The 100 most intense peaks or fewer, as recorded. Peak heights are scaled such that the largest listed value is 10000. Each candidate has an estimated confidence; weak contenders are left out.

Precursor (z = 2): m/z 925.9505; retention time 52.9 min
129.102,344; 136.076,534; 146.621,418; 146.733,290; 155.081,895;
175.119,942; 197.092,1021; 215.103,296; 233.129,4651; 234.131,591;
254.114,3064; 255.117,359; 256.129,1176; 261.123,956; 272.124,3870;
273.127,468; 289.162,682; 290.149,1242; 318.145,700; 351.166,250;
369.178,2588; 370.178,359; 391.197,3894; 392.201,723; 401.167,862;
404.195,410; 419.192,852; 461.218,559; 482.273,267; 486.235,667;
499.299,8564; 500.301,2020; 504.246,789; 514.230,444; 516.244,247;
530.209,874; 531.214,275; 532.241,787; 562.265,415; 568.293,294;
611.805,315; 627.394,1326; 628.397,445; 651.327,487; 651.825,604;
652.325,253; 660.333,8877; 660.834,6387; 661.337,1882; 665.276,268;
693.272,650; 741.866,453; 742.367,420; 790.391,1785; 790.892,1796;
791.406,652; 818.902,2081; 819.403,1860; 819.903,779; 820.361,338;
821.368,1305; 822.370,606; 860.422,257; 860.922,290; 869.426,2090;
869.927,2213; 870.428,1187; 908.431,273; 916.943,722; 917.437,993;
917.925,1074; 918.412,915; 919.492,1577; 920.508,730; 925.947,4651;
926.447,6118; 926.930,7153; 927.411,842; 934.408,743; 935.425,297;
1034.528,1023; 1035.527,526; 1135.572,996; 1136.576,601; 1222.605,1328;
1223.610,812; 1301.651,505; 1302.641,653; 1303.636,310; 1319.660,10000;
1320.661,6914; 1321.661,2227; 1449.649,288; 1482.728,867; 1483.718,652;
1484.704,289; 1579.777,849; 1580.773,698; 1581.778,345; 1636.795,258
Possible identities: {"(+42.01)-ATGPYPSTDEYKPINR": "99%"}
Calculated monoisotopic mass: 1849.8846 Da | Mass error: +1.0 ppm | Explained intensity: 82% | Backbone bonds with an ion: 14 of 15 | Source protein: Uncharacterized protein (Esi_0004_0250, D8LMJ4) | Location: 2-17 | Taxon: Ectocarpus siliculosus | Precursor neutral mass: 1849.886 Da | Stretches of unproven order: E10-Y11
Explained peaks:
mz,ion
1319.660,y11
660.333,y11^2
499.299,y4
1320.661,y11+i
660.834,y11^2+i
926.447,precursor^2+i
233.129,internal PY-CO
925.947,precursor^2
272.124,b3
254.114,b3-H2O
369.178,b4
1321.661,y11+2i
869.927,y15^2+i
869.426,y15^2
818.902,y14^2
500.301,y4+i
661.337,y11^2+2i
819.403,y14^2+i
790.892,y13^2+i
790.391,y13^2
919.492,y7
1222.605,y10
627.394,y5
870.428,y15^2+2i
256.129,internal TGP
1034.528,y8
197.092,b2-H2O
1135.572,y9
917.437,precursor-NH3^2
261.123,internal PY
175.119,y1
155.081,internal GP
530.209,internal PSTDE
1482.728,y12
401.167,internal PSTD
419.192,internal TGPY
1579.777,y13
1223.610,y10+i
504.246,a5
532.241,b5
819.903,y14^2+2i
916.943,precursor-H2O^2
318.145,internal GPY
1580.773,y13+i
289.162,y2
1302.641,y11-NH3
693.272,internal PSTDEY
651.825,y11-NH3^2
1136.576,y9+i
234.131,internal PY-CO+i
136.076,imm. Y
1035.527,y8+i
1301.651,y11-H2O
651.327,y11-H2O^2
273.127,b3+i
741.866,y12^2
628.397,y5+i
514.230,b5-H2O
742.367,y12^2+i
370.178,b4+i
255.117,b3-H2O+i
1581.778,y13+2i
611.805,y10^2
1303.636,y11-NH3+i
215.103,b2
568.293,y9^2
860.922,y15-H2O^2+i
1449.649,b13
531.214,internal PSTDE+i
482.273,y4-NH3
1636.795,y14
860.422,y15-H2O^2
652.325,y11-NH3^2+i
351.166,b4-H2O

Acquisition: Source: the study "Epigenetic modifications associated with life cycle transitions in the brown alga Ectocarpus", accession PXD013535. The sample derives from Ectocarpus siliculosus. Sample conditions: strain: Ec32; material: histones from isolated nuclei; extract: acid-extracted histones, SDS-PAGE gel band, protease digest. The digesting enzyme was trypsin. How were the spectra acquired? On Q Exactive HF-X, using HCD.